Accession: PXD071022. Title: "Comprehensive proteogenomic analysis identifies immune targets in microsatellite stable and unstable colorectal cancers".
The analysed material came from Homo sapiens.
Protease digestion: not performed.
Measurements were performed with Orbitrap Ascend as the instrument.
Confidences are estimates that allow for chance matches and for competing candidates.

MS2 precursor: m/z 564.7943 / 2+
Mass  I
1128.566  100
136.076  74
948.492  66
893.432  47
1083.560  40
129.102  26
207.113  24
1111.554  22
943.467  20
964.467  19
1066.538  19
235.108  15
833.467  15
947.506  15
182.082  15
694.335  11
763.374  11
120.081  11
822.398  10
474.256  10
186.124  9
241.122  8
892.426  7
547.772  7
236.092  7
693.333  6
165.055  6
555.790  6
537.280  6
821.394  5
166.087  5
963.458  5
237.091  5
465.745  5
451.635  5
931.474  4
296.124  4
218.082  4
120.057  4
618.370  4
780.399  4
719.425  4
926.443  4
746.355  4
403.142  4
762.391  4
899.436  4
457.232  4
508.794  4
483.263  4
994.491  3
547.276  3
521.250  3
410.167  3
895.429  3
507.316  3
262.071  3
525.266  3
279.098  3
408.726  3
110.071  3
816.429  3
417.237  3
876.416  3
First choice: GKYRITNNY (0.99)
Formula: C50H77N15O15
Calculated mass: 1127.5724 Da
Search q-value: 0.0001
Protein's organism: Homo sapiens
Measured neutral mass: 1127.574 Da
Stretches of unproven order: G1-K2, R4-I5
Annotated peaks:
m/z 136.076: Y immonium
m/z 182.082: y1
m/z 186.124: b2
m/z 279.098: y2-NH3
m/z 296.124: y2
m/z 408.726: b7-NH3²⁺
m/z 410.167: y3
m/z 417.237: b7²⁺
m/z 465.745: b8-NH3²⁺
m/z 474.256: b8²⁺
m/z 555.790: parent-H2O²⁺
m/z 618.370: b5
m/z 719.425: b6
m/z 762.391: y6-H2O
m/z 763.374: y6-NH3
m/z 780.399: y6
m/z 816.429: b7-NH3
m/z 833.467: b7
m/z 926.443: y7-NH3
m/z 943.467: y7
m/z 947.506: b8